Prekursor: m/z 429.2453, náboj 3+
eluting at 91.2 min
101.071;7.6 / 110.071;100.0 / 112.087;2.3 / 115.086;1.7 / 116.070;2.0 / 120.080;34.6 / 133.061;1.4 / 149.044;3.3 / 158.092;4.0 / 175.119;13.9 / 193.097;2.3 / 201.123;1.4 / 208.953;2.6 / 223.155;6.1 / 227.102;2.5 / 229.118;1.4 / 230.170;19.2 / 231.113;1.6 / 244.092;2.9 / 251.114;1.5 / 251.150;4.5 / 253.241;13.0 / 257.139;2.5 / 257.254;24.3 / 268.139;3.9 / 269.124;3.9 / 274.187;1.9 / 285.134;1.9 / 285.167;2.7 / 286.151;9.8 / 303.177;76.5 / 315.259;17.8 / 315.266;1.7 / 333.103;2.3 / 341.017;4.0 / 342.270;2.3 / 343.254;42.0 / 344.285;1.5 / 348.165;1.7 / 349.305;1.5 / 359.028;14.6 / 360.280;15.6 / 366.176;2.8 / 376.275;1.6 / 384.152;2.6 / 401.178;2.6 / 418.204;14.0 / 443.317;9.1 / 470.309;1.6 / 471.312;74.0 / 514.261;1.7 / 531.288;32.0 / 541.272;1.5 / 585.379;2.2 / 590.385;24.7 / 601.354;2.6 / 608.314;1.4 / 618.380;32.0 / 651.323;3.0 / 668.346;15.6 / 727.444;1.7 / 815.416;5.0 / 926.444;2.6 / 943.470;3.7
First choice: [TMT6plex]-IQFHLDQR
Certainty: 99%
Modifications: a TMT 6/10/11-plex tag on the N-terminus
Calculated monoisotopic mass: 1284.7142 Da
Matched intensity: 82%
Bond coverage: 7 of 7
Protein match: Beta/gamma crystallin 'Greek key' domain-containing protein (MGAL_10B016810, A0A8B6BM26)
Protein positions: 205-212
Observed mass: 1284.714 Da
Residues whose order the peaks leave open: none
Annotated peaks: 101.071 -> immonium Q; 110.071 -> immonium H; 112.087 -> immonium R-NH3; 120.080 -> immonium F; 158.092 -> y1-NH3; 175.119 -> y1; 201.123 -> internal-LD-CO; 223.155 -> internal-HL-CO; 229.118 -> internal-LD; 230.170 -> whole tag; 244.092 -> internal-DQ; 251.150 -> internal-HL; 257.139 -> y4-H2O^2; 285.134 -> internal-FH; 285.167 -> y2-H2O; 286.151 -> y2-NH3; 303.177 -> y2; 315.259 -> a1; 343.254 -> b1; 366.176 -> internal-HLD; 401.178 -> y3-NH3; 418.204 -> y3; 443.317 -> a2; 471.312 -> b2; 514.261 -> y4-NH3; 531.288 -> y4; 590.385 -> a3; 601.354 -> b3-NH3; 618.380 -> b3; 651.323 -> y5-NH3; 668.346 -> y5; 815.416 -> y6; 926.444 -> y7-NH3; 943.470 -> y7

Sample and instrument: The sample derives from Mytilus galloprovincialis. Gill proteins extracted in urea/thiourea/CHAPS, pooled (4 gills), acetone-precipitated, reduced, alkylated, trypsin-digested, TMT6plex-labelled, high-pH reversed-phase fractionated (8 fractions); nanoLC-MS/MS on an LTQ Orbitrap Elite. Recorded for this sample: run type: fraction series; material: gills; mixed conditions: control, solvent control (acetone) and TDCPP 10 µg/L at 7 and 28 days; extract: high pH reversed-phase peptide fraction; fraction: fraction 5. The proteins were cleaved with trypsin. The spectra were recorded on LTQ Orbitrap Elite.